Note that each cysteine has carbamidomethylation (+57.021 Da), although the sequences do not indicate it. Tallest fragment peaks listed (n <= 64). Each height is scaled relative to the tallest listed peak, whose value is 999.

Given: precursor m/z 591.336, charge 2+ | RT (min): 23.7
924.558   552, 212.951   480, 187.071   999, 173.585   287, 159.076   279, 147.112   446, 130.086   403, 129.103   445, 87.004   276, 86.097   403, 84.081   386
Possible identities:
1) ADAPASRPGVLK, 90%
Elemental formula: C51H88N16O16
Calculated mass: 1180.6564 Da
Explained intensity: 79%
Backbone bonds with an ion: 3 of 11
Measured neutral mass: 1180.657 Da
Residues the ladder does not order: A1-D2, P4-L11
Assigned peaks: {"84.08": "Imm-K-NH3", "86.10": "Imm-L/I", "129.10": "y1-H2O", "130.09": "y1-NH3", "147.11": "y1", "159.08": "a2", "187.07": "b2", "924.56": "y9"}

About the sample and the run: Sample source (organism): Microbacterium sp. LEw-1055. Proteins were subjected to digestion with trypsin. The instrument was Q Exactive HF.